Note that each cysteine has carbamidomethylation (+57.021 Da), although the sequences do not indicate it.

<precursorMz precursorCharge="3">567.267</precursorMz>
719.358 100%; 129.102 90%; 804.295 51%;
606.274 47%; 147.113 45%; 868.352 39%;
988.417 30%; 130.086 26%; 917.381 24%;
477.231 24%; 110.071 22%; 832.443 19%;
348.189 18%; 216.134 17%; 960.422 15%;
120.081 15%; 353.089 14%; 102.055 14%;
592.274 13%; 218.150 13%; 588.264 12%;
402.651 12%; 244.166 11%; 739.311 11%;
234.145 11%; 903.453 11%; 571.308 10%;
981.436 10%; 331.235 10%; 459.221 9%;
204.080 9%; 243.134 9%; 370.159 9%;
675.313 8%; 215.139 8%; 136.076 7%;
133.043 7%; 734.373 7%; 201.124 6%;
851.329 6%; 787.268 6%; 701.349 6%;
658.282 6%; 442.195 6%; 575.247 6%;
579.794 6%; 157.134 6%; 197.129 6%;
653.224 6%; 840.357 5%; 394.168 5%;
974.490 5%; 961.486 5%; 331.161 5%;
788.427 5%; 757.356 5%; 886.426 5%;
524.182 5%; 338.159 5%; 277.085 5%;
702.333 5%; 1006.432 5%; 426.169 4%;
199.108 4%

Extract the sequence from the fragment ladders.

Given a precursor m/z of 567.267 and a charge of 3+, the neutral mass equals 1698.779 Da.

y series read C-terminus first; origin at water plus a proton (19.018):
y1 147.113: +128.095 = K
y2 234.145: +87.032 = S
y3 348.189: +114.044 = N
y4 477.231: +129.042 = E
y5 606.274: +129.043 = E
y6 719.358: +113.084 = L/I
y7 832.443: +113.085 = L/I
y8 961.486: +129.043 = E
Between the last y ion and the whole peptide (MH+): 738.30 = an open gap

Starting from a proton (1.007), the b series reads from the N-terminus:
b2 216.134: +215.127 = maybe K + S; order not shown
b 592.274: +376.140 = an open gap
b 739.311: +147.037 = M(+15.99)
b 868.352: +129.041 = E
b 981.436: +113.084 = L/I

From these steps alone: [215.127 Da][376.140 Da]M[Oxidation]ELLEENSK. Each L may be isoleucine.

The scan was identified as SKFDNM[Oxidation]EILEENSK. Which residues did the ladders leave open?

- SK: calculated 215.127, observed 215.127
- FDN: calculated 376.138, observed 376.140
Its calculated mass is 1698.777 Da, and the precursor gives 1698.779.

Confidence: 99%
Explained peaks:
* 719.358 = y6
* 129.102 = y1-H2O
* 606.274 = y5
* 147.113 = y1
* 868.352 = b7
* 130.086 = y1-NH3
* 477.231 = y4
* 832.443 = y7
* 348.189 = y3
* 216.134 = b2
* 120.081 = immonium F
* 102.055 = immonium E
* 592.274 = b5
* 588.264 = y5-H2O
* 739.311 = b6
* 234.145 = y2
* 981.436 = b8
* 459.221 = y4-H2O
* 243.134 = int. EI
* 370.159 = b6++
* 675.313 = b6-CH4SO
* 215.139 = int. EI-CO
* 851.329 = b7-NH3
* 701.349 = y6-H2O
* 575.247 = b5-NH3
* 840.357 = a7
* 961.486 = y8
* 331.161 = y3-NH3
* 524.182 = int. FDNM[Oxidation]
* 277.085 = int. M[Oxidation]E
* 702.333 = y6-NH3
* 426.169 = b7-NH3++
* 199.108 = b2-NH3